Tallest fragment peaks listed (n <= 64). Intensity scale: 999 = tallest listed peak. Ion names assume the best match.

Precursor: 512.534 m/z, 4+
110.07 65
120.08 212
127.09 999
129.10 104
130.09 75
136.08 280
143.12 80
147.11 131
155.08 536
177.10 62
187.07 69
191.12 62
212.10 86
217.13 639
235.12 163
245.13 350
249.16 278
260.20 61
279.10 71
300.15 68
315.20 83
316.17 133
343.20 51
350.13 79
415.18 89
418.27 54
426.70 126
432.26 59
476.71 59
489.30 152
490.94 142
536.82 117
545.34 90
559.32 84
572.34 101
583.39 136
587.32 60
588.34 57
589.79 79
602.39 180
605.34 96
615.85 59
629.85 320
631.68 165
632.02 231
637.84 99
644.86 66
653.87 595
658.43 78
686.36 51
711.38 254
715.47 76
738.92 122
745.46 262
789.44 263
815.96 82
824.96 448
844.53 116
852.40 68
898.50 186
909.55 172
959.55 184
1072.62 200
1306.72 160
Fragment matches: y1 (147.11), y2 (260.20), y4 (418.27), y5 (489.30), y6 (602.39), y7 (715.47), y9 (909.55), y10 (1072.62), y11++ (605.34), y12 (1306.72), y12++ (653.87), y14++ (738.92), y15++ (789.44), y16++ (824.96), y17++ (898.50), y18+++ (631.68), b2 (155.08), y1-H2O (129.10), y1-NH3 (130.09), y12-H2O++ (644.86), y16-H2O++ (815.96), a2 (127.09), internal PF-CO (217.13), internal PH (235.12), internal PF (245.13), internal PFA (316.17), internal ATGL (343.20), internal PFATGL (587.32), immonium H (110.07), immonium F (120.08), immonium Y (136.08), y18+++ isotope (632.02)
Proposed sequence: GPPFATGLPHYGHILAGTIK, 99%
Modified residues: none
Formula: C97H147N25O24
Calculated mass: 2046.1051 Da
Matched intensity: 67%
Source protein: Isoleucine--tRNA ligase, cytoplasmic (IARS1, P41252)
Species: Homo sapiens
Precursor neutral mass: 2046.107 Da

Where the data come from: In terms of species, the sample is from Homo sapiens. These are HCD spectra.